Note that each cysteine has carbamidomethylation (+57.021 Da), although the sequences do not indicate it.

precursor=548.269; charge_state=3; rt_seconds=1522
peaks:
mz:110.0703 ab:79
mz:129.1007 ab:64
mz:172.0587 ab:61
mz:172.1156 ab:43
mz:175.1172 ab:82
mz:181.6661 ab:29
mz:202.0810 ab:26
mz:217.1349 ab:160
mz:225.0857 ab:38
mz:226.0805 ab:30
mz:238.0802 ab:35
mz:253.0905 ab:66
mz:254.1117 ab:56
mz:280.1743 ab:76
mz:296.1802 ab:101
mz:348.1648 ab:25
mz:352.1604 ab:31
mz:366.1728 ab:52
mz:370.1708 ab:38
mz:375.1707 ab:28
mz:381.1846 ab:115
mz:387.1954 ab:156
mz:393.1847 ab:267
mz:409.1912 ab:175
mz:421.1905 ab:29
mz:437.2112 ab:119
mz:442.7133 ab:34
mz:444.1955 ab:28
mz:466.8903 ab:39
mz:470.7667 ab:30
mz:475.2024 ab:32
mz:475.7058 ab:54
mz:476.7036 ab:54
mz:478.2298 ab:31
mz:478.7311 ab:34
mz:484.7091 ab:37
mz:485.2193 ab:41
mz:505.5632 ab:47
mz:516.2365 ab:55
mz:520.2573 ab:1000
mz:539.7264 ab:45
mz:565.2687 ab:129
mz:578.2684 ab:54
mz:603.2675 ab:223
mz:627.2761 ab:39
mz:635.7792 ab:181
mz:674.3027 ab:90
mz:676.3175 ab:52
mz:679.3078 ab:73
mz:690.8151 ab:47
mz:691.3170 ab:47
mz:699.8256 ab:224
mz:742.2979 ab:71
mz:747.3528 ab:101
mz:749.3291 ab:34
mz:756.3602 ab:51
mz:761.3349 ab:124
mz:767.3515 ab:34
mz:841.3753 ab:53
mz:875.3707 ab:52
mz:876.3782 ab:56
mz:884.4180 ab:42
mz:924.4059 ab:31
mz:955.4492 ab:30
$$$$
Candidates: {"MIKDAEAHAEEDRK": 0.99}
PTMs: none
Formula: C67H111N21O25S
Explained intensity: 24%
Cleavages seen: 8 of 13
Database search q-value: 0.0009
Fragment annotation: H immonium = 110.0703; y1-H2O = 129.1007; a2 = 217.1349; y7++ = 442.7133; y12+++ = 466.8903; y8++ = 478.2298; y8++ isotope = 478.7311; y10++ = 578.2684; y11-NH3++ = 627.2761; y11++ = 635.7792; y5 = 676.3175; y12-H2O++ = 690.8151; y12-NH3++ = 691.3170; y12++ = 699.8256; y6 = 747.3528; y13++ = 756.3602; y7 = 884.4180; y8 = 955.4492
Likely co-fragmented peptide: HDLAQNSNSASEPDR, 3+, precursor 547.58. Ions: y1 = 175.1172; b2 = 253.0905; b3 = 366.1728; y3 = 387.1954; b4 = 437.2112; y4 = 516.2365; b5 = 565.2687; y5 = 603.2675; y6 = 674.3027; b6 = 679.3078; y7 = 761.3349; y8 = 875.3707

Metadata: The analysed material came from Mycobacterium tuberculosis H37Rv. The enzyme used for digestion was trypsin. MS used: Orbitrap Eclipse.